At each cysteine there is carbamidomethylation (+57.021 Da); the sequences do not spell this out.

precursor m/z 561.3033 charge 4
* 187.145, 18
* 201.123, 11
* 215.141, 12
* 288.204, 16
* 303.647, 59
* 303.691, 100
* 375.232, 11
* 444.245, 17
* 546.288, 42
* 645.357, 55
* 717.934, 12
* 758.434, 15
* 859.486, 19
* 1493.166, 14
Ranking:
#1 KTDVYQYSATLLTLVEELR	90%
Share of listed intensity explained: 48%
Bonds covered: 6 of 18
Species: Streptococcus mutans
Assignments:
| m/z | ion |
|---|---|
| 187.145 | TL-CO internal |
| 215.141 | TL internal |
| 288.204 | y2 |
| 444.245 | b4 |
| 546.288 | y4 |
| 645.357 | y5 |
| 758.434 | y6 |
| 859.486 | y7 |

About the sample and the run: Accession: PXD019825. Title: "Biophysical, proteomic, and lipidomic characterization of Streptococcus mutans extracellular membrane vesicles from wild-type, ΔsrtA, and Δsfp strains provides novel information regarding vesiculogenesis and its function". Taxonomy: Streptococcus mutans serotype C. Sample details: material: cytoplasmic membrane; medium: Terleckyj defined medium; genotype: wild type. Protease: trypsin. The mass spectrometer was Q Exactive HF.